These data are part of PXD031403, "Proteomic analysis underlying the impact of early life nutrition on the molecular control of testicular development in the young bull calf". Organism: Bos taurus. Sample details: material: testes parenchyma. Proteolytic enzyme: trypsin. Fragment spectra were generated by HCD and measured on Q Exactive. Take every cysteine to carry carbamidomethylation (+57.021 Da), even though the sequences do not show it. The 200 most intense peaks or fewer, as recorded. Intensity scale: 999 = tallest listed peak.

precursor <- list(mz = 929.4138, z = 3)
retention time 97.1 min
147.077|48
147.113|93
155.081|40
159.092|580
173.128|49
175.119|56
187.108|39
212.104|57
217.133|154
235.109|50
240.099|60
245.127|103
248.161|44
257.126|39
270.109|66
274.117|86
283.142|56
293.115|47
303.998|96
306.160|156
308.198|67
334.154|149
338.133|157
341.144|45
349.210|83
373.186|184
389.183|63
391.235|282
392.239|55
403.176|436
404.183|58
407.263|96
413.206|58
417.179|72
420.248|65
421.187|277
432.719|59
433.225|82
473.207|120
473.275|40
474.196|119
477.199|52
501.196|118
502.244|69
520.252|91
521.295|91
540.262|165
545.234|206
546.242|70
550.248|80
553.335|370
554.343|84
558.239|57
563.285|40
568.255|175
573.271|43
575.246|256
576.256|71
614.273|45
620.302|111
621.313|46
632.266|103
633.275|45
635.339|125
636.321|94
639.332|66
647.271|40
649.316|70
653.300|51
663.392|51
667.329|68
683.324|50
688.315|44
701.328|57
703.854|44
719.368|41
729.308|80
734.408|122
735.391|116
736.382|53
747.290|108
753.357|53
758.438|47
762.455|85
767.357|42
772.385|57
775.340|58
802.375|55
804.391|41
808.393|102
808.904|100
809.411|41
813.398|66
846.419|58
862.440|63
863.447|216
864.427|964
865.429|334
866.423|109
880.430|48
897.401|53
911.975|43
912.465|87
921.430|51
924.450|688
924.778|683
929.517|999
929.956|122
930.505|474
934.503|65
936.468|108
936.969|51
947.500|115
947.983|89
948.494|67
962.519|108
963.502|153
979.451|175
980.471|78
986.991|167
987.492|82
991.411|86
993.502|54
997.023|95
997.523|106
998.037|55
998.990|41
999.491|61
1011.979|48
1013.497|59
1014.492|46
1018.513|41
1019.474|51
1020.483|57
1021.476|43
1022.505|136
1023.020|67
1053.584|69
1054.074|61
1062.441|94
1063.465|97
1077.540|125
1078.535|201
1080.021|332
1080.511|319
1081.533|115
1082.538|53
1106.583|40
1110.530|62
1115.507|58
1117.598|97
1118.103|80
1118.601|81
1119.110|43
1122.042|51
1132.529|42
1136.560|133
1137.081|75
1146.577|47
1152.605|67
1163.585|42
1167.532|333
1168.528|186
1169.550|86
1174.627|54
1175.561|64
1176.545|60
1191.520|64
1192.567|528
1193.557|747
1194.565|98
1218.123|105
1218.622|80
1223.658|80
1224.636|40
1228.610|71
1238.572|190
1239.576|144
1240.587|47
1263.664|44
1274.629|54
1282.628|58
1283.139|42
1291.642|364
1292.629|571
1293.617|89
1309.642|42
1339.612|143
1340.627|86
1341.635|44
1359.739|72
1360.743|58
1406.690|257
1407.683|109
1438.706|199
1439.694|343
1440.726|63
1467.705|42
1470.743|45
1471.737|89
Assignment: GDPFQSDPFAEQQTASTDPFGGDPFK
P(correct): 99%
PTMs: none
Matched intensity: 18%
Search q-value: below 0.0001
Protein's organism: Bos taurus
Order taken from the database: G1-P3, P8-F9, E11-Q13, S16-T17, G22-D23, P24-F25
Matched peaks:
147.113: y1
391.235: y3
563.285: y5
620.302: y6
767.357: y7
864.427: y8
432.719: y8^2
979.451: y9
1167.532: y11
1238.572: y12
1339.612: y13
1020.483: y19^2
270.109: b3
417.179: b4
545.234: b5
632.266: b6
747.290: b7
991.411: b9
1062.441: b10
846.419: y8-H2O
1063.465: y10-NH3
1176.545: y22-H2O^2
389.183: a4
392.239: y3 isotope
546.242: b5 isotope
633.275: b6 isotope
865.429: y8 isotope
1168.528: y11 isotope
1239.576: y12 isotope
1240.587: y12 2nd isotope